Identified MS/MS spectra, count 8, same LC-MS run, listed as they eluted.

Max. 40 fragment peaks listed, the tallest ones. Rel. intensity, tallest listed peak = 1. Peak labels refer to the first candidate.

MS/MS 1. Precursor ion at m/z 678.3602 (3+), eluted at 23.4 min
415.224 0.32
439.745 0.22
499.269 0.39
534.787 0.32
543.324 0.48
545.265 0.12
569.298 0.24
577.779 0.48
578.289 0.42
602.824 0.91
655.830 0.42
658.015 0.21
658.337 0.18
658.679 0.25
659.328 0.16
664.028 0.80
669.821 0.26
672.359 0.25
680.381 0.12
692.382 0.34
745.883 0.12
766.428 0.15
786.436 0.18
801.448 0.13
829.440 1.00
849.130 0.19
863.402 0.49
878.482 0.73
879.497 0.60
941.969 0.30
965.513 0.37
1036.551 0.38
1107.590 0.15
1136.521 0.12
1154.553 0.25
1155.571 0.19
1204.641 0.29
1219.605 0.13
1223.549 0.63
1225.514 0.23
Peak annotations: y5 = 543.324; y6 = 680.381; y8 = 878.482; y8++ = 439.745; y9 = 965.513; y10 = 1036.551; y11 = 1107.590; y12 = 1204.641; y12++ = 602.824; b6 = 692.382; b7 = 829.440; b7++ = 415.224; b9++ = 499.269; b10++ = 534.787; b14++ = 745.883; b11-H2O++ = 569.298; a7 = 801.448; precursor-H2O+++ = 672.359
Shortlist:
* [Carbamyl]-PIRPGQHPAASPTHPSAIR, 90%
Theoretical neutral mass: 2032.0715 Da; Species: Homo sapiens; Stretches of unproven order: P1-Q6, P12-T13, P15-R19

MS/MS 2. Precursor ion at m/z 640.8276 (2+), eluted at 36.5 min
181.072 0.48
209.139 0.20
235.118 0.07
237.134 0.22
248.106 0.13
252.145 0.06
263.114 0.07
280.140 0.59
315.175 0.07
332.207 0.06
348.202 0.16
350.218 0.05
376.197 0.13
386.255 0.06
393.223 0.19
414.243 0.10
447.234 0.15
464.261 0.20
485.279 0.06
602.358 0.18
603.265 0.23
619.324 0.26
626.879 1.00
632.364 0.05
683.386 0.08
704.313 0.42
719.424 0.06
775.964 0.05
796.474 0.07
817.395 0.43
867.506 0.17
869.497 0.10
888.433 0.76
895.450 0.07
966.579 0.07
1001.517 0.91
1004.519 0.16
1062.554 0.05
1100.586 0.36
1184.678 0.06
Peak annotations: y6 = 603.265; y7 = 704.313; y8 = 817.395; y9 = 888.433; y10 = 1001.517; y11 = 1100.586; b1 = 181.072; b2 = 280.140; b3 = 393.223; b4 = 464.261; b8 = 895.450; a2 = 252.145
Shortlist:
* [Carbamyl]-HVLALTGC[Carbamidomethyl]GPGR, 99%
Theoretical neutral mass: 1279.6455 Da; Species: Homo sapiens; Stretches of unproven order: G7-C8, G9-R12

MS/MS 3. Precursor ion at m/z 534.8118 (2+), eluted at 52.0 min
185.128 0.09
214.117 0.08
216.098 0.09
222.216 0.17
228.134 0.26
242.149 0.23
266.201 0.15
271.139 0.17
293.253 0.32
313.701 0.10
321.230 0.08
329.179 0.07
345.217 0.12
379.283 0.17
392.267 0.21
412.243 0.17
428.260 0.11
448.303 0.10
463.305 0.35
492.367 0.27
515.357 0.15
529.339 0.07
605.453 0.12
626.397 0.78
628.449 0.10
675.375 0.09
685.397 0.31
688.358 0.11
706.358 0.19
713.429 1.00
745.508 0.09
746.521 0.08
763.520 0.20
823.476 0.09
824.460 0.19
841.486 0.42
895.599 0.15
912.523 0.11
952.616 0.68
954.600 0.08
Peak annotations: y5 = 529.339; y6 = 626.397; y6++ = 313.701; y7 = 713.429; y8 = 841.486; b2 = 228.134; y8-H2O = 823.476; y8-NH3 = 824.460; y8-H2O++ = 412.243; ALG internal = 242.149; LQS internal = 329.179
Shortlist:
* [Carbamyl]-ALQSPALGLR, 90%
Theoretical neutral mass: 1067.6087 Da; Species: Homo sapiens; Stretches of unproven order: A1-L2, A6-R10

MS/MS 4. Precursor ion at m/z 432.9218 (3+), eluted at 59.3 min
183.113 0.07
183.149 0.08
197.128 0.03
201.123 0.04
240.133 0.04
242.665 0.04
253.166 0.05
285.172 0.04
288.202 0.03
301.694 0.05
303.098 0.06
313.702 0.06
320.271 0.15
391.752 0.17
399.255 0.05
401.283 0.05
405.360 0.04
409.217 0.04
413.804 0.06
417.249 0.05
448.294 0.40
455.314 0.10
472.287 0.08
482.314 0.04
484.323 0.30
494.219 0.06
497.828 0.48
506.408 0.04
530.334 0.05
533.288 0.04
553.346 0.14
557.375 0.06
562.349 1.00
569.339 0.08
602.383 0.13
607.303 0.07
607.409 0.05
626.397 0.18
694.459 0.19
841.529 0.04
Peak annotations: y2 = 288.202; y3 = 401.283; y5 = 626.397; y5++ = 313.702; y6++ = 391.752; y7++ = 448.294; y8++ = 497.828; y9++ = 562.349; b2 = 303.098; y9-H2O++ = 553.346
Shortlist:
* [Acetyl]-MEVLRPQLIR, 90%
Theoretical neutral mass: 1295.7384 Da; Species: Homo sapiens; Stretches of unproven order: P6-Q7, I9-R10

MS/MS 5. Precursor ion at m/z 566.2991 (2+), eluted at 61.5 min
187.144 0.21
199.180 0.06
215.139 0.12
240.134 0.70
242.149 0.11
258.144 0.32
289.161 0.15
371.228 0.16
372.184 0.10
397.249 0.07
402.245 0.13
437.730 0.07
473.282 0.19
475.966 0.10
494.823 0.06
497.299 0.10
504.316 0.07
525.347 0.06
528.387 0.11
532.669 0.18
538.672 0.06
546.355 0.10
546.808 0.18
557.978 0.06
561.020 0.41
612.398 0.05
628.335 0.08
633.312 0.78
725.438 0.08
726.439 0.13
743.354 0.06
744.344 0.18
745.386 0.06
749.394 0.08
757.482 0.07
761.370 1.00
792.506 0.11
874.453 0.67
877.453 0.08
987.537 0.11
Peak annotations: y2 = 289.161; y3 = 402.245; y4 = 473.282; y5 = 633.312; y6 = 761.370; y7 = 874.453; y7++ = 437.730; y8 = 987.537; b2 = 258.144; b3 = 371.228; y6-NH3 = 744.344; b2-H2O = 240.134; LQ internal = 242.149
Shortlist:
* [Carbamyl]-TILQC[Carbamidomethyl]ALNR, 99%
Theoretical neutral mass: 1130.5866 Da; Species: Homo sapiens; Stretches of unproven order: N8-R9

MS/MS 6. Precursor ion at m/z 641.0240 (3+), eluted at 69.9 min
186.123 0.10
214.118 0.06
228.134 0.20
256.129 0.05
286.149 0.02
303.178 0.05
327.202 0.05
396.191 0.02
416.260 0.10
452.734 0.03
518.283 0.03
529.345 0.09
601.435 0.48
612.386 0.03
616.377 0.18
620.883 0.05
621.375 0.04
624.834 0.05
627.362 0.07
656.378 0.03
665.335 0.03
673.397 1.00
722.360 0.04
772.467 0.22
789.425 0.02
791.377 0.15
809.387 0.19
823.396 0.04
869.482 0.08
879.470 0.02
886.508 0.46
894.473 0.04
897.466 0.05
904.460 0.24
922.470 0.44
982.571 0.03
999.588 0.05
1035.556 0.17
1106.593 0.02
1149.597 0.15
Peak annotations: y2 = 303.178; y3 = 416.260; y4 = 529.345; y5 = 616.377; y6 = 673.397; y7 = 772.467; y8 = 886.508; y9 = 999.588; b2 = 228.134; b3 = 327.202; b6 = 665.335; b7 = 722.360; b8 = 809.387; b9 = 922.470; b10 = 1035.556; b10++ = 518.283; b11 = 1149.597; b12++ = 624.834; y2-NH3 = 286.149; y8-NH3 = 869.482; y9-NH3 = 982.571; y15-NH3++ = 789.425; b8-H2O = 791.377; b8-H2O++ = 396.191; b9-H2O = 904.460; b9-H2O++ = 452.734; a9 = 894.473; NV-CO internal = 186.123; NV internal = 214.118
Shortlist:
* [Carbamyl]-ALVSHNGSLINVGSLLQR, 99%
Theoretical neutral mass: 1920.0541 Da; Species: Homo sapiens; Stretches of unproven order: A1-L2, S4-N6, Q17-R18

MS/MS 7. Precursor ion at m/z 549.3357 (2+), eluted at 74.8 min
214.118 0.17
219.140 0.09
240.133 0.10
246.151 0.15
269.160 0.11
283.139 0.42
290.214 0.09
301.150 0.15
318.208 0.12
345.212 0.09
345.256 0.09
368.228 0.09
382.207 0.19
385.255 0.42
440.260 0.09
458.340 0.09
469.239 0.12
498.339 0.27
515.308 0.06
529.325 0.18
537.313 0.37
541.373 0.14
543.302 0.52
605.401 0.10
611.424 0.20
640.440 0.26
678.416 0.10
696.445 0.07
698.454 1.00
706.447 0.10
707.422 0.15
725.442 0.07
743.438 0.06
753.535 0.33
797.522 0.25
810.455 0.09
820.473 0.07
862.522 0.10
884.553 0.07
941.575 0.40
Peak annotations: y3 = 385.255; y4 = 498.339; y5 = 611.424; y6 = 698.454; y7 = 797.522; y8 = 884.553; y9 = 941.575; b2 = 214.118; b3 = 301.150; y3-NH3 = 368.228; b3-H2O = 283.139; b4-H2O = 382.207; b5-H2O = 469.239
Shortlist:
* [Carbamyl]-LGSVSLIPLR, 99%
Theoretical neutral mass: 1096.6604 Da; Species: Homo sapiens; Stretches of unproven order: P8-R10

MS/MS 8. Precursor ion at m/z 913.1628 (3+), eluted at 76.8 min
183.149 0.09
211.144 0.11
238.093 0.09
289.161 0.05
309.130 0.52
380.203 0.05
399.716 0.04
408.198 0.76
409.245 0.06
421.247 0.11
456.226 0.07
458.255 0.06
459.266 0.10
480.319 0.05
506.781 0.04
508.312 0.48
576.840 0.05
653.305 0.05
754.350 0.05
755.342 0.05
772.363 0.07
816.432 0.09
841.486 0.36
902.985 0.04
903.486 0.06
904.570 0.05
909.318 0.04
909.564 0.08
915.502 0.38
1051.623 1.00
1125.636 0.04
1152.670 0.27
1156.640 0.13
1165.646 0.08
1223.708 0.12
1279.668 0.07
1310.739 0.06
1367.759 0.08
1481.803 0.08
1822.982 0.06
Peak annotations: y3 = 289.161; y5 = 459.266; y9 = 841.486; y9++ = 421.247; y11 = 1051.623; y12 = 1152.670; y12++ = 576.840; y13 = 1223.708; y14 = 1310.739; y15 = 1367.759; y16 = 1481.803; y19 = 1822.982; y24++ = 1165.646; b2 = 238.093; b3 = 309.130; b4 = 408.198; b8 = 816.432; b9 = 915.502; b9++ = 458.255; b10++ = 506.781; b11 = 1125.636; y19-H2O++ = 902.985; y19-NH3++ = 903.486; y24-H2O++ = 1156.640; b8-H2O++ = 399.716; a4 = 380.203; PL-CO internal = 183.149; PL internal = 211.144; PPTL internal = 409.245; PLMN internal = 456.226; PPTLV internal = 508.312
Shortlist:
* [Carbamyl]-GHAVPPTLVPLMNGSATPLPTALGLGGR, 99%
Theoretical neutral mass: 2736.4745 Da; Species: Homo sapiens; Stretches of unproven order: G1-H2, P5-L8, P18-L19, P20-L23, G24-L25, G26-R28

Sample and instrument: Species sampled: Homo sapiens. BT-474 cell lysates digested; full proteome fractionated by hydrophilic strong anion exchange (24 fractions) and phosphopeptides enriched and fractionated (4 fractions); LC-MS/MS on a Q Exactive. The proteins were cleaved with trypsin. Dissociation method: HCD.